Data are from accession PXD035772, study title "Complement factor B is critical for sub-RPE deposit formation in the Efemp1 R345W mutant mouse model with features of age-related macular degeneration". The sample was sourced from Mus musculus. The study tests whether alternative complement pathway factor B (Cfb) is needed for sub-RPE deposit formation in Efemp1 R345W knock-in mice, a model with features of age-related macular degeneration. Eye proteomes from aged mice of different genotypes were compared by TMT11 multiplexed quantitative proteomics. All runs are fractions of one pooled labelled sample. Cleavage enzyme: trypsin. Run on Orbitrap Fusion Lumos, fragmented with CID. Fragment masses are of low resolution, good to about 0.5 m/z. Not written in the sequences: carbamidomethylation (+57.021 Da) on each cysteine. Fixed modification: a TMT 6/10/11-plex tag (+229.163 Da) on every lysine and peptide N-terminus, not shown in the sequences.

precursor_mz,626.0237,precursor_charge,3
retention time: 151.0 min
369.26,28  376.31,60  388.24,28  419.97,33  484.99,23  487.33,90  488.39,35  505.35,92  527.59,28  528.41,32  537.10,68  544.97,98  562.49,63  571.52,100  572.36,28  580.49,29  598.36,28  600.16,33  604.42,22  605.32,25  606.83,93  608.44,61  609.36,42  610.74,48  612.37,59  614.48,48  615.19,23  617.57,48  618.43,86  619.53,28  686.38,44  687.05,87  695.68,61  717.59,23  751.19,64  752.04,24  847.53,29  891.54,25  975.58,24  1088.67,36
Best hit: AADIHTFSSVLEK
Conf.: 99%
PTMs: only the fixed ones; Molecular formula: C79[13C]8H140N18[15N]2O25; Precursor error: -0.8 ppm; Cleavages seen: 9 of 12; From protein: Membrane-associated phosphatidylinositol transfer protein 3 (Pitpnm3, Q3UHE1); Order not fixed by the main ion series: A1-D3, I4-H5
Peak annotations:
| m/z | ion |
|---|---|
| 369.26 | b(5)²⁺ |
| 376.31 | y(1) |
| 419.97 | b(6)²⁺ |
| 487.33 | b(3) |
| 488.39 | b(3) M+1 |
| 505.35 | y(2) |
| 537.10 | b(8)²⁺ |
| 580.49 | b(9)²⁺ |
| 618.43 | y(3) |
| 619.53 | y(3) M+1 |
| 686.38 | b(11)²⁺ |
| 695.68 | y(10)²⁺ |
| 717.59 | y(4) |
| 751.19 | b(12)²⁺ |
| 891.54 | y(6) |